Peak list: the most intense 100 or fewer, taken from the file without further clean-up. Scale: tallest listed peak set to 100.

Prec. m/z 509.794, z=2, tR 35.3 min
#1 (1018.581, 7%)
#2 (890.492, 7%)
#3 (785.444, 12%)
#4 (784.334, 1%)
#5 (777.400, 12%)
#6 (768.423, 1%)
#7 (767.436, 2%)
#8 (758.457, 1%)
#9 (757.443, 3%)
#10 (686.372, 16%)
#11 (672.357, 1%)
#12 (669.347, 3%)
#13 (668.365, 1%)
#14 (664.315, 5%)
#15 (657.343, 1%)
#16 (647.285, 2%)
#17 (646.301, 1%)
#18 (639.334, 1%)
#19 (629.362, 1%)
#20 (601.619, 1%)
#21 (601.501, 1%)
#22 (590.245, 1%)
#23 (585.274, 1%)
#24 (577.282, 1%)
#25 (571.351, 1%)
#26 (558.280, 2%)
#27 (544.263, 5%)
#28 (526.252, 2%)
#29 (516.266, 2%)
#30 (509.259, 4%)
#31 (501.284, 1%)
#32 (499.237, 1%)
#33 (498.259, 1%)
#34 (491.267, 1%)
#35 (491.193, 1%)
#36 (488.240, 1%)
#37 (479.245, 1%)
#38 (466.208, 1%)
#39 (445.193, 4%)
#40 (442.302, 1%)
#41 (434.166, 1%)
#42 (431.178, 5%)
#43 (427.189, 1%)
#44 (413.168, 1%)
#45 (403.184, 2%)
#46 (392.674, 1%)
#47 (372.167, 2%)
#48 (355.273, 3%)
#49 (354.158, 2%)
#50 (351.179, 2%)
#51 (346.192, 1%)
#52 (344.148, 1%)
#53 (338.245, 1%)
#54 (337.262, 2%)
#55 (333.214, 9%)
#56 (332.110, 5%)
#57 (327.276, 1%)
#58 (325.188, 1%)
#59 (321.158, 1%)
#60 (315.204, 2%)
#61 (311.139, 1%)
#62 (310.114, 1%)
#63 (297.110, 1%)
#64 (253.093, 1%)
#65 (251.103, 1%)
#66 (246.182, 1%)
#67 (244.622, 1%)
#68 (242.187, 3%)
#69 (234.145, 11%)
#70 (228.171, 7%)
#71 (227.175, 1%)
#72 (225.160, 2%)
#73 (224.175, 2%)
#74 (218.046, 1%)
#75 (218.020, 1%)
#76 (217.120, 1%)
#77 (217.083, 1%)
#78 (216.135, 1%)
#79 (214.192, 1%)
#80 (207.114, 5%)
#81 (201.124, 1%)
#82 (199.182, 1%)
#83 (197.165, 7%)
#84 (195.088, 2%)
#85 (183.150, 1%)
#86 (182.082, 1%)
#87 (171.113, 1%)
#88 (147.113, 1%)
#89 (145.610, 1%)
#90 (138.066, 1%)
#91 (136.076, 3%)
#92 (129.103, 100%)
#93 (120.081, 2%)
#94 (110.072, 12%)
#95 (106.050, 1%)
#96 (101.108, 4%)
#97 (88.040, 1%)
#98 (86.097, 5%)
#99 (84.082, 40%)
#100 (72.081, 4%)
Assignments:
y1+ +S 106.050
y2+ +K 234.145
y3+ +V 333.214
y5+ +ED 577.282
y6+ +S 664.315
y7+ +L 777.400
y8+ +L 890.492
b2+ +KL 242.187
b3+ +L 355.273
b4+ +S 442.302
b5+ +E 571.351
b6+ +D 686.372
b7+ +V 785.444
y1-H2O+ 88.040
y2-H2O+ 216.135
y2-NH3+ 217.120
y3-H2O+ 315.204
y6-H2O+ 646.301
y6-NH3+ 647.285
b2-H2O+ 224.175
b2-NH3+ 225.160
b3-H2O+ 337.262
b3-NH3+ 338.245
b6-H2O+ 668.365
b6-NH3+ 669.347
b7-H2O+ 767.436
b7-NH3+ 768.423
a1+ 101.108
a2+ 214.192
a3+ 327.276
a7+ 757.443
parent-NH3++ 501.284
parent+ 1018.581
int(SED) 332.110
int(EDV) 344.148
int(SEDV) 431.178
int(LSED) 445.193
imm V 72.081
imm K-NH3 84.082
imm L/I 86.097
Candidates:
1. KLLSEDVKS (confidence 99%)
PTMs: none | Formula: C44H79N11O16 | Matched intensity: 49% | Taxon: Homo sapiens
Likely co-fragmented peptide: SFHGVGHDY (2+, m/z 509.72): y1+ 182.082, y2+ 297.110, b3+ 372.167, y3+ 434.166, y4+ 491.193, y7+ 784.334

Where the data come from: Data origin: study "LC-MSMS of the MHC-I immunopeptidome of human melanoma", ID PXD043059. This sample is of Homo sapiens origin. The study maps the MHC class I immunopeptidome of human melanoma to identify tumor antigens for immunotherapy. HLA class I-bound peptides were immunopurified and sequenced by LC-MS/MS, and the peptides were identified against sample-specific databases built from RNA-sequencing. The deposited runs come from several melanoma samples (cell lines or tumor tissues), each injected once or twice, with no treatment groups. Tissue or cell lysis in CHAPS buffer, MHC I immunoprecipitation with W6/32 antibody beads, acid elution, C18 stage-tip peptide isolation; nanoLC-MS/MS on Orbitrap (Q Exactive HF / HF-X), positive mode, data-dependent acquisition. The peptides went into the measurement without being digested by a protease.